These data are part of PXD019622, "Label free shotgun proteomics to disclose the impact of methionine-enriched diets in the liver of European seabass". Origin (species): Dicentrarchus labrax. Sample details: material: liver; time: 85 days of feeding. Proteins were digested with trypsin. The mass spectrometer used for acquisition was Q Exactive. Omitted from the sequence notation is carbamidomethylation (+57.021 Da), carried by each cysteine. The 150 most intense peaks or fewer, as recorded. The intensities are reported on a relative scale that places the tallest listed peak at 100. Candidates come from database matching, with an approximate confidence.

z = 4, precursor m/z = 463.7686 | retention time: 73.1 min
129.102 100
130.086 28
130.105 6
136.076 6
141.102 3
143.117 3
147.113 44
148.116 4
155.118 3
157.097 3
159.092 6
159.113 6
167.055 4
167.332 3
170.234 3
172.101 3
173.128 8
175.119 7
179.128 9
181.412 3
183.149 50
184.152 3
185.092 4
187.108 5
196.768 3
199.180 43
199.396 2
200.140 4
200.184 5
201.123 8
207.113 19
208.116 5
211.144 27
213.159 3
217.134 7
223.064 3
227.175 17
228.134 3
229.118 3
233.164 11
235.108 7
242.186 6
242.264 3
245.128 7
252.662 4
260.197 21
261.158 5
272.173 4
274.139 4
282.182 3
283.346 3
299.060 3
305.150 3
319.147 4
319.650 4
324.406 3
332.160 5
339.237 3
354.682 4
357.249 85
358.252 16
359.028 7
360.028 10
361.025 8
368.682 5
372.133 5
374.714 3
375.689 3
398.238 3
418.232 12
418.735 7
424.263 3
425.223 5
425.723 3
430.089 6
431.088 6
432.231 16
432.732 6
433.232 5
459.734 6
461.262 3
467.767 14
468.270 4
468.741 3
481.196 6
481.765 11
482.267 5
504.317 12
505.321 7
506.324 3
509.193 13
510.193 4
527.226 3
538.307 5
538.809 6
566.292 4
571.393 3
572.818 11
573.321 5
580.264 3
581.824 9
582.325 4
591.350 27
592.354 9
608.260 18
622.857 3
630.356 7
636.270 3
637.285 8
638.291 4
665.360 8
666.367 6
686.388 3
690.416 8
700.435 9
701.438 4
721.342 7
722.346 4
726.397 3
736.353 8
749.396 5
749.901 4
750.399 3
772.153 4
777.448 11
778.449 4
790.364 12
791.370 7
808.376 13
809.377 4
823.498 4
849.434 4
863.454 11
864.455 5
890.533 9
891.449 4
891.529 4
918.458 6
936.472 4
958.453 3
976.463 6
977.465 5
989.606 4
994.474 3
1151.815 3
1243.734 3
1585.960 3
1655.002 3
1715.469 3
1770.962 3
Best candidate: IIKPCNHVLSVSFPIK (99%)
Modifications: only the fixed ones; Explained intensity: 54%; Residues whose order the peaks leave open: P4-N6
Ion assignments: y1-H2O (129.102), y1-NH3 (130.086), y1-H2O iso1 (130.105), y1 (147.113), y1 iso1 (148.116), y3++ (179.128), a2 (199.180), a2 iso1 (200.184), b2 (227.175), y2-H2O (242.186), y4++ (252.662), y2 (260.197), internal-SVS (274.139), internal-SFP (332.160), y3-H2O (339.237), y3 (357.249), y3 iso1 (358.252), internal-PCN (372.133), b7++ (432.231), b7++ iso1 (432.732), b7++ iso2 (433.232), b8++ (481.765), b8++ iso1 (482.267), y4 (504.317), y4 iso1 (505.321), y4 iso2 (506.324), internal-PCNH (509.193), internal-PCNH iso1 (510.193), b9++ (538.307), b9++ iso1 (538.809), b10-H2O++ (572.818), b10-H2O++ iso1 (573.321), b10++ (581.824), b10++ iso1 (582.325), y5 (591.350), y5 iso1 (592.354), internal-PCNHV (608.260), y6 (690.416), internal-PCNHVL (721.342), internal-PCNHVL iso1 (722.346), b6 (726.397), y13++ (749.396), y13++ iso1 (749.901), y13++ iso2 (750.399), y7 (777.448), y7 iso1 (778.449), b7 (863.454), b7 iso1 (864.455), y8 (890.533), y8 iso1 (891.529), y9 (989.606)